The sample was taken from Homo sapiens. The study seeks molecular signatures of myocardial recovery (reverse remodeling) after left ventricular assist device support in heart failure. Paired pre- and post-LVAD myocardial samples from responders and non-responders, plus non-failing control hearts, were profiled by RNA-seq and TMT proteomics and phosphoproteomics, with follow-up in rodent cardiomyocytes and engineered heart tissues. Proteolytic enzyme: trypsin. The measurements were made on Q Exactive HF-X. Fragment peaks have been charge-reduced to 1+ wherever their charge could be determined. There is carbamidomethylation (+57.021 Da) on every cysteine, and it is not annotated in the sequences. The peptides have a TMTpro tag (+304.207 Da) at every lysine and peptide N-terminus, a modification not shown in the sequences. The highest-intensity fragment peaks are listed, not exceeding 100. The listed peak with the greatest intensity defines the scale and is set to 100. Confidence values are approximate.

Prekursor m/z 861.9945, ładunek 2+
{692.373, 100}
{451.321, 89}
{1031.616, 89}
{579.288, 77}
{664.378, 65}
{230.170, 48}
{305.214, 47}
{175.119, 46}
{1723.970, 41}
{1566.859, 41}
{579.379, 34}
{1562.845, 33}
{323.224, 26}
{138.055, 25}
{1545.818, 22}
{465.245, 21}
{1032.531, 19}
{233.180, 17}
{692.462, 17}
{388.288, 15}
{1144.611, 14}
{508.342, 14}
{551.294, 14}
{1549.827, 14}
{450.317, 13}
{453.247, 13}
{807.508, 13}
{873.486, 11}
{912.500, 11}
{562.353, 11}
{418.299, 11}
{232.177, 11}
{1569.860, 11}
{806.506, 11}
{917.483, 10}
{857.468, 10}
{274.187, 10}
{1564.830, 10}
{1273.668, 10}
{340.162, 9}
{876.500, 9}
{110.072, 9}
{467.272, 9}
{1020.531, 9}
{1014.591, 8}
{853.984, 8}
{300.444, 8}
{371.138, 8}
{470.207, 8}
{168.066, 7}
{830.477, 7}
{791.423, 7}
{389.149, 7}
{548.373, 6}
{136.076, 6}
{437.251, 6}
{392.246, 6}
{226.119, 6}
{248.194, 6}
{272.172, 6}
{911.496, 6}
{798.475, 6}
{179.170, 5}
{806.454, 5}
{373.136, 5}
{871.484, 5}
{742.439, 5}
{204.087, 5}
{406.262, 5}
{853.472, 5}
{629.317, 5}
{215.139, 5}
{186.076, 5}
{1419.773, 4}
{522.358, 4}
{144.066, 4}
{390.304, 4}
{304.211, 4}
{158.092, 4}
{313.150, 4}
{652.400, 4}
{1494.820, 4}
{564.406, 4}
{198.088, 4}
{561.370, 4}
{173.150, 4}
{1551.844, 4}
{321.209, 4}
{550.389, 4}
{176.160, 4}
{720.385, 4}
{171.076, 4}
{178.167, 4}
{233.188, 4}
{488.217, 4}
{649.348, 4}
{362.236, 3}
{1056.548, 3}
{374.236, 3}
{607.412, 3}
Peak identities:
mz,ion
226.12,int. PQ
305.21,whole tag
340.16,int. PQN
437.25,a1
451.32,y1
453.25,int. NLPQ
465.25,b1
551.29,a2
561.37,y2-H2O
562.35,y2-NH3
579.29,b2
579.38,y2
664.38,a3
692.37,b3
692.46,y3
806.51,y4
917.48,b5
1014.59,y6-NH3
1031.62,y6
1144.61,b7
Sequence: CNLPQNLQK
Certainty: 99%
PTMs: only the fixed ones | Chemical formula: C62[13C]14H129N17[15N]4O21S | Monoisotopic mass: 1721.9744 Da | Share of listed intensity explained: 46% | Source protein: Titin (TTN, Q8WZ42) | Location: 20565-20573 | Measured neutral mass: 1721.974 Da | Order taken from the database: P4-Q5